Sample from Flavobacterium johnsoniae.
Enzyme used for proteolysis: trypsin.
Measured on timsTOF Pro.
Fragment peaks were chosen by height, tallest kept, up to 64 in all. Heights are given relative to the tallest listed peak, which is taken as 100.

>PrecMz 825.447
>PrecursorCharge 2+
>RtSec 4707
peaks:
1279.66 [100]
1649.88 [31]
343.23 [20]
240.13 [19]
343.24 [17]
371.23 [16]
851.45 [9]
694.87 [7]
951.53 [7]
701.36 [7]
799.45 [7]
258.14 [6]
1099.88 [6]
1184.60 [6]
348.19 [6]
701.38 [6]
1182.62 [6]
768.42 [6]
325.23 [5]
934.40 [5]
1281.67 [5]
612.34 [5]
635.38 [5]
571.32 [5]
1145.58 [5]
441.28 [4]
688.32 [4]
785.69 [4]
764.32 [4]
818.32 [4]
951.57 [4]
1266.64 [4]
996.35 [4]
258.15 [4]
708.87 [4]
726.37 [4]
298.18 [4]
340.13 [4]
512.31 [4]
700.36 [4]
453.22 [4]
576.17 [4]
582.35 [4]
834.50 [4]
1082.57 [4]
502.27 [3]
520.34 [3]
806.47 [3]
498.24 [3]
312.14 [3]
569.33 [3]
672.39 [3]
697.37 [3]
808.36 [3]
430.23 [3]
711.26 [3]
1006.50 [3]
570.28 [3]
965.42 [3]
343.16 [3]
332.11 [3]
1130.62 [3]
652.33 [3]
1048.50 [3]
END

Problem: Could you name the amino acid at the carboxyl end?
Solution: K, that is, lysine.

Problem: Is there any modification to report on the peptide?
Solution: The answer is no.

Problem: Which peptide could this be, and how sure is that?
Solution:
#1 LSGLPTMVSEDFILK (prob. 0.99)

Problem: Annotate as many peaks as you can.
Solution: {"b3-H2O": 240.13, "b3": 258.14, "internal SED": 332.11, "b4": 371.23, "y4": 520.34, "b6": 569.33, "y5": 635.38, "b7": 700.36, "b8": 799.45, "y7": 851.45, "y10": 1182.62, "y11": 1279.66, "prec": 1649.88}

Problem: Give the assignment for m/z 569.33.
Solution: m/z 569.33: b6, the first 6 residues (LSGLPT), charge 1+.

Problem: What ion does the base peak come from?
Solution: The signal at m/z 1279.66 is annotated y11: the last 11 residues (PTMVSEDFILK), charge 1+.